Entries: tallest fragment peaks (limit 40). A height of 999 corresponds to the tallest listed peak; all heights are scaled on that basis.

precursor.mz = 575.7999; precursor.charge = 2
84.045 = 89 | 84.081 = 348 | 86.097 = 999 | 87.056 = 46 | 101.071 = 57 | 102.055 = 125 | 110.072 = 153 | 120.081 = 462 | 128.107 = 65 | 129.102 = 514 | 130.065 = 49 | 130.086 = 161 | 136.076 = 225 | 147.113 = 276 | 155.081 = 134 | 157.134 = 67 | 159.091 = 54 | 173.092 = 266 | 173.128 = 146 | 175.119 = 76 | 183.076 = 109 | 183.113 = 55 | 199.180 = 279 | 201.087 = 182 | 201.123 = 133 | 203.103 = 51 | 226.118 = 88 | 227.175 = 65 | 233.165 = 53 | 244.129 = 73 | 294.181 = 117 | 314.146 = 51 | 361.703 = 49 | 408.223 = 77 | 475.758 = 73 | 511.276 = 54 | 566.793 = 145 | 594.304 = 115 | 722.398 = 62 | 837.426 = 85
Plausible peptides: {"EALDKWNFK": 0.99}
PTMs: none | Calculated monoisotopic mass: 1149.5819 Da | Matched intensity: 72% | Bonds covered: 8 of 8 | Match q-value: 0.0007 | Observed mass: 1149.585 Da | Residues whose order the peaks leave open: none
Labelled peaks:
84.045 = 89 imm. E-H2O | 84.081 = 348 imm. K-NH3 | 86.097 = 999 imm. L/I | 87.056 = 46 imm. N | 101.071 = 57 unknown | 102.055 = 125 a1 | 110.072 = 153 unknown | 120.081 = 462 imm. F | 128.107 = 65 unknown | 129.102 = 514 y1-H2O | 130.065 = 49 unknown | 130.086 = 161 y1-NH3 | 136.076 = 225 unknown | 147.113 = 276 y1 | 155.081 = 134 unknown | 157.134 = 67 unknown | 159.091 = 54 imm. W | 173.092 = 266 a2 | 173.128 = 146 unknown | 175.119 = 76 unknown | 183.076 = 109 b2-H2O | 183.113 = 55 unknown | 199.180 = 279 unknown | 201.087 = 182 b2 | 201.123 = 133 unknown | 203.103 = 51 unknown | 226.118 = 88 unknown | 227.175 = 65 unknown | 233.165 = 53 unknown | 244.129 = 73 int. DK | 294.181 = 117 y2 | 314.146 = 51 unknown | 361.703 = 49 y5^2 | 408.223 = 77 y3 | 475.758 = 73 y7^2 | 511.276 = 54 y8^2 | 566.793 = 145 precursor-H2O^2 | 594.304 = 115 y4 | 722.398 = 62 y5 | 837.426 = 85 y6

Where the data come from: Peptides were produced with trypsin as the protease. The measurements used Q Exactive as the mass spectrometer and HCD for fragmentation.